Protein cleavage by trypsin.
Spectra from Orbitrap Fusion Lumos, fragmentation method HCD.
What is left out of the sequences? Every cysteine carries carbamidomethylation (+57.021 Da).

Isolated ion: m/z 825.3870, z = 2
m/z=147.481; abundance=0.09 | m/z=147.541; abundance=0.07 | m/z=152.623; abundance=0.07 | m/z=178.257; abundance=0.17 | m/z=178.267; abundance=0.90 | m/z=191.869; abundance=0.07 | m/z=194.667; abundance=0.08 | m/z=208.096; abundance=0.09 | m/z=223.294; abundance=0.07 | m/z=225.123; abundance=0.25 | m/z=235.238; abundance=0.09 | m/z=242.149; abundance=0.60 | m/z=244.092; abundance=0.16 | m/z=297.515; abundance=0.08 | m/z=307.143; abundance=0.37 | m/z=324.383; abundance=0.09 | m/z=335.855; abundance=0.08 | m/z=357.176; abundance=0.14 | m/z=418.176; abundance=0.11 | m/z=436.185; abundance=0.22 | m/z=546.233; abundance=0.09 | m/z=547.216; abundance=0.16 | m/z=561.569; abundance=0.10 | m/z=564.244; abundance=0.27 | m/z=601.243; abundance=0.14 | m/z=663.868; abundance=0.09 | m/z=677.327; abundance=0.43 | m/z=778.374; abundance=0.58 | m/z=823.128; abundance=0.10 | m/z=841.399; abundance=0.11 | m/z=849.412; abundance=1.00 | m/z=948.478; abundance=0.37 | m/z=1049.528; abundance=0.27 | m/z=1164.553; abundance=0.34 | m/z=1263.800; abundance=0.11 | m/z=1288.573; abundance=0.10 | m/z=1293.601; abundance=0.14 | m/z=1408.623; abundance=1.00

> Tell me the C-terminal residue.
K, lysine.

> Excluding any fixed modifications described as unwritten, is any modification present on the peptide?
No.

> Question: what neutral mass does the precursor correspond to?
With 1.00728 as the proton mass, (m/z − 1.00728) × 2 = 1648.759 Da.

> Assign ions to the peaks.
y7	849.412
y12	1408.623
b2	242.149
y6	778.374
y5	677.327
y8	948.478
y2	307.143
y10	1164.553
y9	1049.528
y4	564.244
b2-NH3	225.123
y3	436.185
y4-NH3	547.216
int QD	244.092
b3	357.176
b5	601.243
y11	1293.601
y3-H2O	418.176
y4-H2O	546.233

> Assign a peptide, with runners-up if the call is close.
1. LQDEDTVATLQECK: confident

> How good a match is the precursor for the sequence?
Calculation gives m/z 825.3880, hence an error of -1.2 ppm.